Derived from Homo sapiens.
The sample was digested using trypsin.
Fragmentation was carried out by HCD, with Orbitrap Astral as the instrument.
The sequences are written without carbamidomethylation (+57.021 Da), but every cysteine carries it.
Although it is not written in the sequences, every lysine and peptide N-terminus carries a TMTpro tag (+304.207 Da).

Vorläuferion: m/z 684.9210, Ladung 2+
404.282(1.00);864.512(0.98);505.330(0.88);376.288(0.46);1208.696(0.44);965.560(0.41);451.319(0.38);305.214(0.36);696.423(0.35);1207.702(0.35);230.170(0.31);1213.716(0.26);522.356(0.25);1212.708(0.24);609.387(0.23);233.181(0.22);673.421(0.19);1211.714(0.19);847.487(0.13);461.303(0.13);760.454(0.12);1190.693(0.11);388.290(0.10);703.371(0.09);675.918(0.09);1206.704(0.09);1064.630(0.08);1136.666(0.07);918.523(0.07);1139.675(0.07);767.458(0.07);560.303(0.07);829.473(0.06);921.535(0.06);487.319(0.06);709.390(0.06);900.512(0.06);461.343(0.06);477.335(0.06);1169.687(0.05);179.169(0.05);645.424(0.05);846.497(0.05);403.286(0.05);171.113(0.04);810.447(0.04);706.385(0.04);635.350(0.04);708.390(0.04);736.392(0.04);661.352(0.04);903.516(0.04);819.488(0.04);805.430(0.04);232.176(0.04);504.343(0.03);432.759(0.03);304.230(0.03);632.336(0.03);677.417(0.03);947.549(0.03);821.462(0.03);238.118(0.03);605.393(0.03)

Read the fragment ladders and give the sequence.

The precursor sits at m/z 684.9210 with charge 2+, so the neutral mass is 1367.827 Da.

y series from the C-terminal end, starting value H2O + H+ (19.018):
y1 451.319: +432.301 = K(+304.21)
y2 522.356: +71.037 = A
y3 609.387: +87.031 = S
y4 696.423: +87.036 = S
y5 767.458: +71.035 = A
y6 864.512: +97.054 = P
y7 965.560: +101.048 = T
How far from the last y ion to MH+? 403.27 = V with the terminal +304.21

b ladder from the N-terminus, baseline proton = 1.007:
b1 404.282: +403.275 = V with the terminal +304.21
b2 505.330: +101.048 = T
b4 673.421: +168.091 = a gap that may be A + P (this step gives no order)
b5 760.454: +87.033 = S
b6 847.487: +87.033 = S
b7 918.523: +71.036 = A
Step from the final b ion to the whole peptide (MH+ - H2O): 432.30 = K(+304.21)

Answer: the peptide is VTPASSAK, with calculated mass 1367.827 Da.

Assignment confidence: secure
Interpreted peaks: 305.21 (cleaved tag); 376.29 (a1); 404.28 (b1); 432.76 (y6(2+)); 451.32 (y1); 477.34 (a2); 487.32 (b2-H2O); 504.34 (y2-H2O); 505.33 (b2); 522.36 (y2); 609.39 (y3); 645.42 (a4); 673.42 (b4); 675.92 (p-H2O(2+)); 696.42 (y4); 760.45 (b5); 767.46 (y5); 819.49 (a6); 829.47 (b6-H2O); 846.50 (y6-H2O); 847.49 (b6); 864.51 (y6); 900.51 (b7-H2O); 918.52 (b7); 947.55 (y7-H2O); 965.56 (y7)